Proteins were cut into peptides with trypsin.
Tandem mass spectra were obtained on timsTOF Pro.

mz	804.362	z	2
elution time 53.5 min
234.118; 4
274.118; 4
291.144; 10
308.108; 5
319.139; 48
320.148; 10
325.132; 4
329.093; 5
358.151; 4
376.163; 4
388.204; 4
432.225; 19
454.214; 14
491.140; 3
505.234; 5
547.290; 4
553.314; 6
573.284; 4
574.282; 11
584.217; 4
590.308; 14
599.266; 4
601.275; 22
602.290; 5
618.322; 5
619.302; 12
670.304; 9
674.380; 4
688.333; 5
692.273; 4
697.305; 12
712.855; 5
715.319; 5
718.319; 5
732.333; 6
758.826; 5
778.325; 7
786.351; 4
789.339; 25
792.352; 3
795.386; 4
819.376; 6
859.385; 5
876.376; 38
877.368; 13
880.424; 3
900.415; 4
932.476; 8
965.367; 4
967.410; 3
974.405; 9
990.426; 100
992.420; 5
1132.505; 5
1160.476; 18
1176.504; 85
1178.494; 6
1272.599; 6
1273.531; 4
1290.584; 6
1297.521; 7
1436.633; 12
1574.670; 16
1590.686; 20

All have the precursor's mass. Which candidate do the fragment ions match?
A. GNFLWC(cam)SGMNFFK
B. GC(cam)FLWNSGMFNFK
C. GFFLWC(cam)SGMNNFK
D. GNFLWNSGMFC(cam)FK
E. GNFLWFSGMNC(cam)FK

D. Matched b and y ions per candidate: 6 for A, 1 for B, 0 for C, 11 for D and 6 for E.

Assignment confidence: 0.99
Matched peaks: 990.426 [y8]; 1176.504 [y9]; 319.139 [b3]; 876.376 [y7]; 789.339 [y6]; 601.275 [y4]; 432.225 [b4]; 454.214 [y3]; 1436.633 [y11]; 291.144 [a3]; 1297.521 [b11-NH3]; 819.376 [b7]; 732.333 [b6]; 715.319 [b6-NH3]; 308.108 [internal-FC(cam)]; 859.385 [b8-NH3]